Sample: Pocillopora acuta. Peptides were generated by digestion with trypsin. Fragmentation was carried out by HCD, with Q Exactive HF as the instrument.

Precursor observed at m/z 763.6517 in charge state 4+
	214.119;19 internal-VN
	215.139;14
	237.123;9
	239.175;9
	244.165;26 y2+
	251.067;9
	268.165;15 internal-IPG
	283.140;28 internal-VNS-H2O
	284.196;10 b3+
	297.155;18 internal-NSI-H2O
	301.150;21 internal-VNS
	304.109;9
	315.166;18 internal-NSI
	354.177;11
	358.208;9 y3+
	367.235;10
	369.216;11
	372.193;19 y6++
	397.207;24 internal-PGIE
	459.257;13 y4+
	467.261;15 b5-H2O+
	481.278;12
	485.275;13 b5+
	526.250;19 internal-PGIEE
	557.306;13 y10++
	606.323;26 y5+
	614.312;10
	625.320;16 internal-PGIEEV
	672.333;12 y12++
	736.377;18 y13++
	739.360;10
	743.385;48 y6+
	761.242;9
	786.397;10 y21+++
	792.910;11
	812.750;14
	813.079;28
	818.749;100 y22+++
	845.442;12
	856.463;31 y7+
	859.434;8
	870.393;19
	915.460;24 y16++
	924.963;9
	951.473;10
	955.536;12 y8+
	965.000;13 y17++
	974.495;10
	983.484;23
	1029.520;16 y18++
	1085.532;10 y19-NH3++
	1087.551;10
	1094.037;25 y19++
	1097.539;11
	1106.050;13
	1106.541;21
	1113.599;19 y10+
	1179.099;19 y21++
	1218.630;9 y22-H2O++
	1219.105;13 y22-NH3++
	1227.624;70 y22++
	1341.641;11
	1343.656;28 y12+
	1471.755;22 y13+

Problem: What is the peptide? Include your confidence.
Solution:
* LAVNSIPGIEEVNMIKDDGTVIHFTNPK (99%)

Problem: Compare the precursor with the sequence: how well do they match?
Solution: By calculation the m/z is 763.6509, which means an error of +1.0 ppm.